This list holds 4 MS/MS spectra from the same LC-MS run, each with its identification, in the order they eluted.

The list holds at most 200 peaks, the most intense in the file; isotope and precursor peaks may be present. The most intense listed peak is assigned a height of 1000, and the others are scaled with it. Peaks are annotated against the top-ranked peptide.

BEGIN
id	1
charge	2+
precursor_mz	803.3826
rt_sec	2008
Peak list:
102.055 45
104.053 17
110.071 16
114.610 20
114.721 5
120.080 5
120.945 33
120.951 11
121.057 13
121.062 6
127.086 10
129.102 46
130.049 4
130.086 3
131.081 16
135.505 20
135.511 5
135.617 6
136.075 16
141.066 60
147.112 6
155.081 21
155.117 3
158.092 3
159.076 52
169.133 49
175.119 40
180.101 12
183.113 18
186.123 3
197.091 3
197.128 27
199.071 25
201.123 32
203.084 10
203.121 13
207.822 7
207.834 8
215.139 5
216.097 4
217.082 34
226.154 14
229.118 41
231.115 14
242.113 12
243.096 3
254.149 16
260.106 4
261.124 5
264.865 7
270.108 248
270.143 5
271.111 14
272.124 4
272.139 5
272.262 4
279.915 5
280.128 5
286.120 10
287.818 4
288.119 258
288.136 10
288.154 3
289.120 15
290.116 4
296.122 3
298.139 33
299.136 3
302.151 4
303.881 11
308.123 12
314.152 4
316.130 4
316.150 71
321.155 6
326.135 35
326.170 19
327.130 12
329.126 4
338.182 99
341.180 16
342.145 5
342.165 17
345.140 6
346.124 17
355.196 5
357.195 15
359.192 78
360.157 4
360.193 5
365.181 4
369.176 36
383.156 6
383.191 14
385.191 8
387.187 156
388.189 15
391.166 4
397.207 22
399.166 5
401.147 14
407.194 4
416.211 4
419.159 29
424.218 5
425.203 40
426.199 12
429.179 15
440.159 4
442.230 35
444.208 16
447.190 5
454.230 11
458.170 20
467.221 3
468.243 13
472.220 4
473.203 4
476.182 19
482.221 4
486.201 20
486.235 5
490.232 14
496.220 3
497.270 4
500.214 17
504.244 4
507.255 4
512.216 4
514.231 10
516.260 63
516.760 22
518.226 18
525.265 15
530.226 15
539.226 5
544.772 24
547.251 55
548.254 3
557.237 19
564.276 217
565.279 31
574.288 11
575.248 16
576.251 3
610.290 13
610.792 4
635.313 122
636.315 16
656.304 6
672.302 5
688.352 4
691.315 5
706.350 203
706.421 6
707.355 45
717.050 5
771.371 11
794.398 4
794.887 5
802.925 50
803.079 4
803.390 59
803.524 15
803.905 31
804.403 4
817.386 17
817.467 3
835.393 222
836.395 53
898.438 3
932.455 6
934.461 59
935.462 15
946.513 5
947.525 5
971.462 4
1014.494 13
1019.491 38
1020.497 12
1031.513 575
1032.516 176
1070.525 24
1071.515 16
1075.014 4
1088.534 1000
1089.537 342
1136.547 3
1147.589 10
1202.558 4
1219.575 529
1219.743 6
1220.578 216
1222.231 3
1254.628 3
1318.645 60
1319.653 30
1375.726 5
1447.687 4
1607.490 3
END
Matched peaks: y1 +R = 175.119, y2 +Y = 338.182, y3 +E = 467.221, y4 +P = 564.276, y5 +A = 635.313, y6 +A = 706.350, y7 +E = 835.393, y8 +V = 934.461, y9 +P = 1031.513, y9 2+ = 516.260, y10 +G = 1088.534, y10 2+ = 544.772, y11 +M = 1219.575, y11 2+ = 610.290, y12 +V = 1318.645, y13 +E = 1447.687, b2 +AS = 159.076, b3 +E = 288.119, b4 +V = 387.187, b5 +M = 518.226, b6 +G = 575.248, b7 +P = 672.302, b8 +V = 771.371, y1-NH3 = 158.092, y2-NH3 = 321.155, y4-NH3 = 547.251, y7-H2O = 817.386, y9-NH3 = 1014.494, y9-H2O 2+ = 507.255, y10-H2O = 1070.525, y10-NH3 = 1071.515, y11-NH3 = 1202.558, b2-H2O = 141.066, b3-H2O = 270.108, b4-H2O = 369.176, b5-H2O = 500.214, b6-H2O = 557.237, a2 = 131.081, a4 = 359.192, a5 = 490.232, int(GP-CO) = 127.086, int(GP) = 155.081, int(PV-CO) = 169.133, int(PV) = 197.128, int(SE-H2O) = 199.071, int(EV-CO) = 201.123, int(VM-CO) = 203.121, int(SE) = 217.082, int(EV) = 229.118, int(VM) = 231.115, int(GPV) = 254.149, int(EAA) = 272.124, int(APE-H2O) = 280.128, int(MGP) = 286.120, int(VMG) = 288.136, int(APE) = 298.139, int(SEV) = 316.150, int(PVE) = 326.170, int(EVM-H2O) = 342.145, int(EVM) = 360.157, int(GPVE) = 383.191, int(VMGP) = 385.191, int(PVEA) = 397.207, int(SEVM) = 447.190, int(PVEAA) = 468.243, imm. E = 102.055, imm. M = 104.053, imm. Y = 136.075, b3-H2O isotope = 271.111, b3 isotope = 289.120, a4 isotope = 360.193, b4 isotope = 388.189, y9 2+ isotope = 516.760, y4-NH3 isotope = 548.254, y4 isotope = 565.279, b6 isotope = 576.251, y11 2+ isotope = 610.792, y5 isotope = 636.315, y6 isotope = 707.355, y7 isotope = 836.395, y8 isotope = 935.462, y9 isotope = 1032.516, y10 isotope = 1089.537, y11 isotope = 1220.578, y12 isotope = 1319.653
Match: ASEVMGPVEAAPEYR (confidence 99%)
Modified residues: none | Matched intensity: 83% | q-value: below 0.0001 | Order not fixed by the main ion series: A1-S2

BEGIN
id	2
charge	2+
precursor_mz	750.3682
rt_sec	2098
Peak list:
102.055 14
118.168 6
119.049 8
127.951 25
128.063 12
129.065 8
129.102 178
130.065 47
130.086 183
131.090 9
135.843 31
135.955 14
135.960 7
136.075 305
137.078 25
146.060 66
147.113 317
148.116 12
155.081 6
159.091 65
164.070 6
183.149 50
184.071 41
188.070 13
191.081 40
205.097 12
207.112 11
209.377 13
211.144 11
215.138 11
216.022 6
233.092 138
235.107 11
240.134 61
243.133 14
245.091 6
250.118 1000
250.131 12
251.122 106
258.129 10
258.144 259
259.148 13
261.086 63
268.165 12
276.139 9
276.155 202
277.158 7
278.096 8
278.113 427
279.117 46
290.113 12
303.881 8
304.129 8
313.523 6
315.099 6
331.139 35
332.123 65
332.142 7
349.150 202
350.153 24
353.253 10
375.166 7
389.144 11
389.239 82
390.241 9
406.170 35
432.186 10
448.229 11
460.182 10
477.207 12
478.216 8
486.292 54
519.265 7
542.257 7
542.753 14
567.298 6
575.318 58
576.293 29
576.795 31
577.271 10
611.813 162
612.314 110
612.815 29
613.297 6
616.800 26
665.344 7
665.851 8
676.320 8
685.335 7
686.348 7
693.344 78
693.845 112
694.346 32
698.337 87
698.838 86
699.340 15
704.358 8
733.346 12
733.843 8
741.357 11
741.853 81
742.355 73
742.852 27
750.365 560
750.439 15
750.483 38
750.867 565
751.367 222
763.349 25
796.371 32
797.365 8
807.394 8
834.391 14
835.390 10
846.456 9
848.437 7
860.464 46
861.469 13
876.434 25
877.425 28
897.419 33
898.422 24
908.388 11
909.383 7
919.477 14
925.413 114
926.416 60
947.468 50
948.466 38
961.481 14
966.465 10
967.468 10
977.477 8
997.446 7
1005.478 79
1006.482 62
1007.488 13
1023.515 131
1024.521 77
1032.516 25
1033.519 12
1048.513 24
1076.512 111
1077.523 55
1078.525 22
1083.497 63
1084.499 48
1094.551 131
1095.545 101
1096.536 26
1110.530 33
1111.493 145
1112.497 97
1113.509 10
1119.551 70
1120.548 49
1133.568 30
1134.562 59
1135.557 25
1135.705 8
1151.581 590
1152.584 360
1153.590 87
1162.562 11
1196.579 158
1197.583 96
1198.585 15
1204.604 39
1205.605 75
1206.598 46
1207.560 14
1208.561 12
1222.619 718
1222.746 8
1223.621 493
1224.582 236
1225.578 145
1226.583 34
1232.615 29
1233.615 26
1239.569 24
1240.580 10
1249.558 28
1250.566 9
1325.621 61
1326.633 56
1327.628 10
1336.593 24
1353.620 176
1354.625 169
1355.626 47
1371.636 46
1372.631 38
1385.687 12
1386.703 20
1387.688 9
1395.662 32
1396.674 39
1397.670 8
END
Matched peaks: y1 +K = 147.113, y2 +E = 276.155, y3 +L = 389.239, y4 +W = 575.318, y5 +E = 704.358, y6 +R = 860.464, y7 +Y = 1023.515, y8 +A = 1094.551, y9 +G = 1151.581, y9 2+ = 576.293, y10 +A = 1222.619, y10 2+ = 611.813, y11 +Y = 1385.687, y11 2+ = 693.344, b2 +NY = 278.113, b3 +A = 349.150, b4 +G = 406.170, b5 +A = 477.207, b7 +YR = 796.371, b8 +E = 925.413, b9 +W = 1111.493, b10 +L = 1224.582, b11 +E = 1353.620, y1-H2O = 129.102, y1-NH3 = 130.086, y2-H2O = 258.144, y5-H2O = 686.348, y9-H2O = 1133.568, y9-NH3 = 1134.562, y10-H2O = 1204.604, b2-NH3 = 261.086, b3-H2O = 331.139, b3-NH3 = 332.123, b4-NH3 = 389.144, b5-NH3 = 460.182, b8-NH3 = 908.388, b10-NH3 = 1207.560, b11-NH3 = 1336.593, a2 = 250.118, a8 = 897.419, a9 = 1083.497, a10 = 1196.579, a11 = 1325.621, p-H2O 2+ = 741.357, p-NH3 2+ = 741.853, p 2+ = 750.365, int(AG) = 129.065, int(YA-CO) = 207.112, int(LE-CO) = 215.138, int(YA) = 235.107, int(LE) = 243.133, int(GAYR) = 448.229, imm. E = 102.055, imm. Y = 136.075, imm. W = 159.091, y1-NH3 isotope = 131.090, imm. Y isotope = 137.078, y1 isotope = 148.116, a2 isotope = 251.122, y2-H2O isotope = 259.148, y2 isotope = 277.158, b2 isotope = 279.117, b3-H2O isotope = 332.142, b3 isotope = 350.153, y3 isotope = 390.241, y9 2+ isotope = 576.795, y10 2+ isotope = 612.314, y10 2+ 2nd isotope = 612.815, y11 2+ isotope = 693.845, y11 2+ 2nd isotope = 694.346, p-NH3 2+ isotope = 742.355, p-NH3 2+ 2nd isotope = 742.852, p 2+ isotope = 750.867, p 2+ 2nd isotope = 751.367, y6 isotope = 861.469, a8 isotope = 898.422, b8 isotope = 926.416, y7 isotope = 1024.521, a9 isotope = 1084.499, y8 isotope = 1095.545, b9 isotope = 1112.497, b9 2nd isotope = 1113.509, y9-NH3 isotope = 1135.557, y9 isotope = 1152.584, y9 2nd isotope = 1153.590, a10 isotope = 1197.583, a10 2nd isotope = 1198.585, b10-NH3 isotope = 1208.561, y10 isotope = 1223.621, b10 isotope = 1225.578, b10 2nd isotope = 1226.583, a11 isotope = 1326.633, a11 2nd isotope = 1327.628, b11 isotope = 1354.625, b11 2nd isotope = 1355.626
Match: NYAGAYREWLEK (confidence 99%)
Modified residues: none | Matched intensity: 81% | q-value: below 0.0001 | Order not fixed by the main ion series: none

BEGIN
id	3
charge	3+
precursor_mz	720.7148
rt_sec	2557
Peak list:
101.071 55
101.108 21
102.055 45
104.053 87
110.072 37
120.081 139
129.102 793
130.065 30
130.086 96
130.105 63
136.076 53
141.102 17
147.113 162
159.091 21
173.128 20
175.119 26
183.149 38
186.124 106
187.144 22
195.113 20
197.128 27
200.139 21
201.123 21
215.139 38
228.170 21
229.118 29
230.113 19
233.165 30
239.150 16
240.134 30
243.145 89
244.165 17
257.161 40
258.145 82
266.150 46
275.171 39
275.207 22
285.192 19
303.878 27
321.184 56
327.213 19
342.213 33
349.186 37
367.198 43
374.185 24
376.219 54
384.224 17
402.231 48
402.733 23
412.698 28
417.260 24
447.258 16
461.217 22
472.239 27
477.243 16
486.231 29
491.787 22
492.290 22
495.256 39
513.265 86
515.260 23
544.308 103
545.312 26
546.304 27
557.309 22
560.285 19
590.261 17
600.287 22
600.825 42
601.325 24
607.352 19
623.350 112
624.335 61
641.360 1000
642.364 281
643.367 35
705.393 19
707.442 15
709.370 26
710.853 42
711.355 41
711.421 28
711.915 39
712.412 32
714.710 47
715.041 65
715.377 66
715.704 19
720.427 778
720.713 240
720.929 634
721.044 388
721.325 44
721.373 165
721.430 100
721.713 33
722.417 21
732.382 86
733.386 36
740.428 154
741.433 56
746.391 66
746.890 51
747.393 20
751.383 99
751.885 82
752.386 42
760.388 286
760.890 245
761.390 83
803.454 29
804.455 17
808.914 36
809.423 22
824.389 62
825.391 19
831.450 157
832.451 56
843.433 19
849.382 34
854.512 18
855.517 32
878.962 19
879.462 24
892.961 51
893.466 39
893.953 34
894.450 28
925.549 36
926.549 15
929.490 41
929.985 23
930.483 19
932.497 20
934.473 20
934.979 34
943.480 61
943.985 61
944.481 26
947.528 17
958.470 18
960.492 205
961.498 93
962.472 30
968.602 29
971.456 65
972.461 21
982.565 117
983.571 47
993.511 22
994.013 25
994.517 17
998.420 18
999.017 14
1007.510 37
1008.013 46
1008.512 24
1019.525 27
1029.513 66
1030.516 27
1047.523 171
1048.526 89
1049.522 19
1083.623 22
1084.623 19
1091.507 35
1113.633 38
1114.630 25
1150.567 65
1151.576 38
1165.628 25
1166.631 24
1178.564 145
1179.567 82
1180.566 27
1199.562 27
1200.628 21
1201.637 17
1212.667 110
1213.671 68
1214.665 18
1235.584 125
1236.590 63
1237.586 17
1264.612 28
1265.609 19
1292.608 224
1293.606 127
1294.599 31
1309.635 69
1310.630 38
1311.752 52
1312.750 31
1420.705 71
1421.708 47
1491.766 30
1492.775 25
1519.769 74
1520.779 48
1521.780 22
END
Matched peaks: y1 +K = 147.113, y2 +Q = 275.171, y3 +T = 376.219, y4 +A = 447.258, y5 +P = 544.308, y6 +P = 641.360, y6 2+ = 321.184, y7 +V = 740.428, y9 +GK = 925.549, y10 +G = 982.565, y10 2+ = 491.787, y11 2+ +M = 557.309, y12 +S = 1200.628, y12 2+ = 600.825, b3 +FLR = 417.260, b4 +E = 546.304, b5 +W = 732.382, b6 +V = 831.450, b7 +E = 960.492, b8 +S = 1047.523, b9 +M = 1178.564, b10 +G = 1235.584, b11 +G = 1292.608, b12 +K = 1420.705, b12 2+ = 710.853, b13 +V = 1519.769, b13 2+ = 760.388, b14 2+ +P = 808.914, b16 2+ +PA = 892.961, b17 2+ +T = 943.480, b18 2+ +Q = 1007.510, y1-H2O = 129.102, y1-NH3 = 130.086, y2-H2O = 257.161, y2-NH3 = 258.145, y6-H2O = 623.350, y6-NH3 = 624.335, y7-H2O = 722.417, b7-NH3 2+ = 472.239, b8-H2O = 1029.513, b8-H2O 2+ = 515.260, b13-H2O 2+ = 751.383, b17-H2O 2+ = 934.473, b17-NH3 2+ = 934.979, a2 = 233.165, a6 = 803.454, a7 = 932.497, a8 = 1019.525, a9 = 1150.567, a11 = 1264.612, a13 = 1491.766, p-H2O 3+ = 714.710, p 3+ = 720.713, int(GK) = 186.124, int(PP) = 195.113, int(VP) = 197.128, int(VE-CO) = 201.123, int(KV) = 228.170, int(VE) = 229.118, int(TQ) = 230.113, int(GGK) = 243.145, int(PPA) = 266.150, int(GKV) = 285.192, int(GGKV) = 342.213, int(PPAT) = 367.198, int(MGGK) = 374.185, int(PPATQ) = 495.256, imm. Q = 101.071, imm. K = 101.108, imm. E = 102.055, imm. M = 104.053, imm. F = 120.081, imm. W = 159.091, y1-H2O isotope = 130.105, y10 2+ isotope = 492.290, y5 isotope = 545.312, y12 2+ isotope = 601.325, y6 isotope = 642.364, y6 2nd isotope = 643.367, b12 2+ isotope = 711.355, p-H2O 3+ isotope = 715.041, p-H2O 3+ 2nd isotope = 715.377, p 3+ isotope = 721.044, p 3+ 2nd isotope = 721.373, p 3+ 3rd isotope = 721.713, b5 isotope = 733.386, y7 isotope = 741.433, b13-H2O 2+ isotope = 751.885, b13-H2O 2+ 2nd isotope = 752.386, b13 2+ isotope = 760.890, b13 2+ 2nd isotope = 761.390, a6 isotope = 804.455, b14 2+ isotope = 809.423, b6 isotope = 832.451, b16 2+ isotope = 893.466, y9 isotope = 926.549, b17 2+ isotope = 943.985, b17 2+ 2nd isotope = 944.481, b7 isotope = 961.498, y10 isotope = 983.571, b18 2+ isotope = 1008.013, b18 2+ 2nd isotope = 1008.512, b8-H2O isotope = 1030.516, b8 isotope = 1048.526, b8 2nd isotope = 1049.522, a9 isotope = 1151.576, b9 isotope = 1179.567, b9 2nd isotope = 1180.566, y12 isotope = 1201.637, b10 isotope = 1236.590, b10 2nd isotope = 1237.586, a11 isotope = 1265.609, b11 isotope = 1293.606, b11 2nd isotope = 1294.599, b12 isotope = 1421.708, a13 isotope = 1492.775, b13 isotope = 1520.779, b13 2nd isotope = 1521.780
Match: FLREWVESMGGKVPPATQK (confidence 99%)
Modified residues: none | Matched intensity: 71% | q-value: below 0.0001 | Order not fixed by the main ion series: F1-R3

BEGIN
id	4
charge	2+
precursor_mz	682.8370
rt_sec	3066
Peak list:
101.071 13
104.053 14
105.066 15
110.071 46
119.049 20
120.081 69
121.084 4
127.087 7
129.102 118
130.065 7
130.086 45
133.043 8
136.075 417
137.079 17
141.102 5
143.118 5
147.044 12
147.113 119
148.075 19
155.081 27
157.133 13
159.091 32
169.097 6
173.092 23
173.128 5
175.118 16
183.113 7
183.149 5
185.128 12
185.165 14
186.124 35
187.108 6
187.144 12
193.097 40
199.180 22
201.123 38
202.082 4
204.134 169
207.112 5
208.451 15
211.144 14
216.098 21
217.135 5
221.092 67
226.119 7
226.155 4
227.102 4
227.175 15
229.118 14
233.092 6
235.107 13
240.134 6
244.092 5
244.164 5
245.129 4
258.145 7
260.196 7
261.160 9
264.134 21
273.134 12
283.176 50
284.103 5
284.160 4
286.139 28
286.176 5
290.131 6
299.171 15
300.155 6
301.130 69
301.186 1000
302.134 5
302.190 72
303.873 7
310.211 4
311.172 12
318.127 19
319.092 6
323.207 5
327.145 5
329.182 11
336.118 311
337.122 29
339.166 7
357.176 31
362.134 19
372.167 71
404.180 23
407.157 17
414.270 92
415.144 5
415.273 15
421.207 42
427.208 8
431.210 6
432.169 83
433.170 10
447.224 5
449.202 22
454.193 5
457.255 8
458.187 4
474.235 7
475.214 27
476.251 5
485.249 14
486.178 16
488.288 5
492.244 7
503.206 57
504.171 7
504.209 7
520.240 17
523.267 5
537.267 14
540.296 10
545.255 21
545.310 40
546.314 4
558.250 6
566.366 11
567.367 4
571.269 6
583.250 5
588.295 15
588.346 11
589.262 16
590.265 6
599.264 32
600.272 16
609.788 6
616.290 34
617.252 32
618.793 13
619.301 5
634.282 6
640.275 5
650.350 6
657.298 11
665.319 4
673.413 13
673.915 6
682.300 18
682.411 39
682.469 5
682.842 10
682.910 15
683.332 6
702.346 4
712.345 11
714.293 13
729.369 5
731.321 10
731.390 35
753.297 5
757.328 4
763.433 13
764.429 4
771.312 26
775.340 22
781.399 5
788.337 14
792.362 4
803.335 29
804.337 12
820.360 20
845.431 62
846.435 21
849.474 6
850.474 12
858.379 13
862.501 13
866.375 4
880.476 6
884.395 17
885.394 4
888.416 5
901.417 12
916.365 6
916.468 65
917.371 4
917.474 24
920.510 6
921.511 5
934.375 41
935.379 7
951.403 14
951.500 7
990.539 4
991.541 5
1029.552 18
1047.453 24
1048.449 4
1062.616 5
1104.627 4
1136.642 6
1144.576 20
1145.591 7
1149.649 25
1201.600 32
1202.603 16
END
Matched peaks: y1 +K = 147.113, y2 +G = 204.134, y3 +P = 301.186, y4 +I = 414.270, y5 +M = 545.310, y6 +W = 731.390, y7 +N = 845.431, y8 +A = 916.468, y9 +L = 1029.552, y10 +D = 1144.576, y11 +G = 1201.600, b2 +YG = 221.092, b3 +D = 336.118, b4 +L = 449.202, b5 +A = 520.240, b6 +N = 634.282, b7 +W = 820.360, b8 +M = 951.403, y1-H2O = 129.102, y1-NH3 = 130.086, y2-H2O = 186.124, y2-NH3 = 187.108, y3-H2O = 283.176, y3-NH3 = 284.160, b6-NH3 = 617.252, b7-NH3 = 803.335, b8-NH3 = 934.375, b9-NH3 = 1047.453, a2 = 193.097, a4 = 421.207, a5 = 492.244, a7 = 792.362, int(PG-CO) = 127.087, int(PG) = 155.081, int(LA-CO) = 157.133, int(IP-CO) = 183.149, int(LA) = 185.128, int(DL-CO) = 201.123, int(IP) = 211.144, int(MI-CO) = 217.135, int(DL) = 229.118, int(MI) = 245.129, int(NW-CO) = 273.134, int(GDL) = 286.139, int(WM-CO) = 290.131, int(LAN) = 299.171, int(DLA) = 300.155, int(NW) = 301.130, int(WM) = 318.127, int(GDLA) = 357.176, int(ANW) = 372.167, int(WMI) = 431.210, int(NWM) = 432.169, int(LANW) = 485.249, int(ANWM) = 503.206, int(NWMI) = 545.255, imm. M = 104.053, imm. Y = 136.075, imm. W = 159.091, imm. Y isotope = 137.079, int(NW) isotope = 302.134, y3 isotope = 302.190, b3 isotope = 337.122, y4 isotope = 415.273, int(NWM) isotope = 433.170, int(ANWM) isotope = 504.209, y5 isotope = 546.314, b7-NH3 isotope = 804.337, y7 isotope = 846.435, y8 isotope = 917.474, b8-NH3 isotope = 935.379, b9-NH3 isotope = 1048.449, y11 isotope = 1202.603
Match: YGDLANWMIPGK (confidence 99%)
Modified residues: none | Matched intensity: 74% | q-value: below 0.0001 | Order not fixed by the main ion series: none

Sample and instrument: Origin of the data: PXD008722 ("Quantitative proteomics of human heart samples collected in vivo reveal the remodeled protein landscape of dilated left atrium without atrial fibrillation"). Sample origin: Homo sapiens. Sample details: material: right atrium biopsy; clinical group: mitral valve regurgitation; fraction: 6. Enzyme used for proteolysis: trypsin. Spectra from Q Exactive, fragmentation method HCD.